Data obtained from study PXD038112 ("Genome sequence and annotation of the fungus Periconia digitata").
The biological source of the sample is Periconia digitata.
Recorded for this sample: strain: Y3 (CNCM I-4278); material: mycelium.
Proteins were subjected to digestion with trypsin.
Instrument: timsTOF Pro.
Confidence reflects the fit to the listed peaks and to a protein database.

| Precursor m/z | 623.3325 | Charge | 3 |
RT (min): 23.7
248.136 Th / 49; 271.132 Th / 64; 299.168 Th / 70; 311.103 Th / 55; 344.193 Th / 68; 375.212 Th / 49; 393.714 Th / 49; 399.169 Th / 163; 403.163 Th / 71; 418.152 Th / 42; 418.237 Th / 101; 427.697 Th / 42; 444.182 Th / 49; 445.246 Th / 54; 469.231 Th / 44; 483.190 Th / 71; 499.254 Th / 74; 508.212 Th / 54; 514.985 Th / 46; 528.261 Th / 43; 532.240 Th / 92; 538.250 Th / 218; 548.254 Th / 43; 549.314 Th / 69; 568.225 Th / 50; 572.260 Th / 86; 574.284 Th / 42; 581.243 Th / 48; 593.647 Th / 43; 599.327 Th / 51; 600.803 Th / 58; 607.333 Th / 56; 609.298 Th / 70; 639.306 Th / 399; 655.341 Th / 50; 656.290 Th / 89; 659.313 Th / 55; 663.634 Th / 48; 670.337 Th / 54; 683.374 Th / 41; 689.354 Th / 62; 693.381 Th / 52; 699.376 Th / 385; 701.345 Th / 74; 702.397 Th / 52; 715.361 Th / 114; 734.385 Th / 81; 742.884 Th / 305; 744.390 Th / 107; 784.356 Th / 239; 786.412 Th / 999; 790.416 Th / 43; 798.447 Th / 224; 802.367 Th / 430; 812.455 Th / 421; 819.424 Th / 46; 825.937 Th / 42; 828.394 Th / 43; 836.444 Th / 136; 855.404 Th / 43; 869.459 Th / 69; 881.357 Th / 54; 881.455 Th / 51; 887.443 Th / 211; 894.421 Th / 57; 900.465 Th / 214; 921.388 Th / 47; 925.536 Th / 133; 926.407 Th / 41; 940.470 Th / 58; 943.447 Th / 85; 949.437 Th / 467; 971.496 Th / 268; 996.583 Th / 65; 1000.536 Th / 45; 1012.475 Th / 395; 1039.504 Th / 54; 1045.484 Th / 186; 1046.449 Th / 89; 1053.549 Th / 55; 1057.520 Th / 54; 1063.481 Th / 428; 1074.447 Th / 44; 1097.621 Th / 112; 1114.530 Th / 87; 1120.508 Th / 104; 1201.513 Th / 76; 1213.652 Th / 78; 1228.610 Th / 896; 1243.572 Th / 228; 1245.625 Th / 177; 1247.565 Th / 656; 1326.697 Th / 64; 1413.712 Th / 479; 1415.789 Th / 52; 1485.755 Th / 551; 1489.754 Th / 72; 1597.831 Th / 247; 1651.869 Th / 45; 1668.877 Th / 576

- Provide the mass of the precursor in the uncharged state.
  Using (m/z − 1.00728) × 3, the mass is 1866.976 Da.

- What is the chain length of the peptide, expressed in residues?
  18 residues in total.

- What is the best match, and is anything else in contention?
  {"AQAIASNDTALLTVTNHK": "high, 99%"}

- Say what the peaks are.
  {"y4": 499.25, "y6": 699.38, "y7": 812.46, "y8": 925.54, "y9": 996.58, "y10": 1097.62, "y10++": 549.31, "y12": 1326.70, "y13": 1413.71, "y14++": 742.88, "y15": 1597.83, "y16": 1668.88, "b10": 943.45, "y12-NH3++": 655.34, "y14-NH3++": 734.39, "y15-H2O++": 790.42, "y16-NH3": 1651.87, "y16-H2O++": 825.94, "b7-NH3": 639.31, "b10-NH3": 926.41, "b11-NH3": 1039.50, "int SNDT": 418.15}

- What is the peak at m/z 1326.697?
  The ion observed at m/z 1326.697 is y12. It represents the last 12 residues (NDTALLTVTNHK), charge 1+.